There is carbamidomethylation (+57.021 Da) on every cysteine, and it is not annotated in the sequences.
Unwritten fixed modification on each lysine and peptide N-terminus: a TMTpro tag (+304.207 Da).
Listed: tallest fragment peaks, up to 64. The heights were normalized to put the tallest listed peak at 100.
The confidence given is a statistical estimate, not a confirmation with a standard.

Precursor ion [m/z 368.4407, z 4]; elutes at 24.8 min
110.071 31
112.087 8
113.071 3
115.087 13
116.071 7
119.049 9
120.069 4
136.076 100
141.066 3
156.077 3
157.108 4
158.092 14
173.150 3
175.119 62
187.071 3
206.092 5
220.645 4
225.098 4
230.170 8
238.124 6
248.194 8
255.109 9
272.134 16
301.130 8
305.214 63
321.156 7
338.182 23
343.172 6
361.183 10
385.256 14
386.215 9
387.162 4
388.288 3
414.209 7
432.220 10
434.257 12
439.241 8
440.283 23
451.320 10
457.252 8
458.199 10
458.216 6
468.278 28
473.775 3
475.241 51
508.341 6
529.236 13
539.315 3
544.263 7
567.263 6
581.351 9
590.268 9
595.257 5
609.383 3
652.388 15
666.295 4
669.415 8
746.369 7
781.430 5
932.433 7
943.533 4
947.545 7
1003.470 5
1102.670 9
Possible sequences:
- YAADRN[Deamidated]HYR (0.99)
Calculated mass: 1469.7336 Da; Mass error: +0.1 ppm; Intensity explained: 65%; Cleavages seen: 7 of 8
Peak labels:
imm. Y	136.076
whole tag	305.214
y(1)	175.119
y(3)	475.241
imm. H	110.071
b(1)	468.278
y(2)	338.182
a(1)	440.283
internal DR	272.134
y(1)-NH3	158.092
internal ADRN[Deamidated]	458.199
y(4)	590.268
imm. R-NH3	112.087
internal HY	301.130
y(7)	932.433
internal AADR	414.209
y(5)	746.369
y(2)-NH3	321.156
y(3)-NH3	458.216
y(3)(2+)	238.124
internal ADR	343.172
y(8)	1003.470
internal DRN[Deamidated]	387.162
y(1)-H2O	157.108
internal AD	187.071
b(2)	539.315

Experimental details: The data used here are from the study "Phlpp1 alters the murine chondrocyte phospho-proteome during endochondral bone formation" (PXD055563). The sample was obtained from Mus musculus. The protease used was trypsin. Data acquired on Orbitrap Fusion Lumos.